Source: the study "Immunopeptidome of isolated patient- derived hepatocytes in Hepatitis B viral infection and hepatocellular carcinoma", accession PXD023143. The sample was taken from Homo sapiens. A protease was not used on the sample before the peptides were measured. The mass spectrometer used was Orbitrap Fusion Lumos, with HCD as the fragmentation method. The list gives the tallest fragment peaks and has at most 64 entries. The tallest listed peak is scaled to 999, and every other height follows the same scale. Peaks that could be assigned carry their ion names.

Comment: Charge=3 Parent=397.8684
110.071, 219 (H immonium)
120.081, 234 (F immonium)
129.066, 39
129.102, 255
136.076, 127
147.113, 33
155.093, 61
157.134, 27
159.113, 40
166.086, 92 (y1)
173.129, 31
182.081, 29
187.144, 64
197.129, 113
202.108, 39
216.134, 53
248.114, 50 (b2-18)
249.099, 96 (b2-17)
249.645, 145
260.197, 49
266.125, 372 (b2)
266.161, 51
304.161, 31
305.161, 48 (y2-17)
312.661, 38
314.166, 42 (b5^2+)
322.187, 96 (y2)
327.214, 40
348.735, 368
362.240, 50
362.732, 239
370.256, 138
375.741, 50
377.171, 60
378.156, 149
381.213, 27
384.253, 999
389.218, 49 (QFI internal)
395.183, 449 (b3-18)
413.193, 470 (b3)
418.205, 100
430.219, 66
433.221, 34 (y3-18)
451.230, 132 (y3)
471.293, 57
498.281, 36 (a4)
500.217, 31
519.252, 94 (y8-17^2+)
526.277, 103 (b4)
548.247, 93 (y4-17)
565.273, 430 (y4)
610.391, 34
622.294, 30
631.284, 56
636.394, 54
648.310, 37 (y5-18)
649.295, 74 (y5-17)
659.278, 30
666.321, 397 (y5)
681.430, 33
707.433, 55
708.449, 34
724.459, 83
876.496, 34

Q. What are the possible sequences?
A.
  HQFITNERF	secure

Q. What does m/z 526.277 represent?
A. That peak, m/z 526.277, is b4: the first 4 residues (HQFI), charge 1+.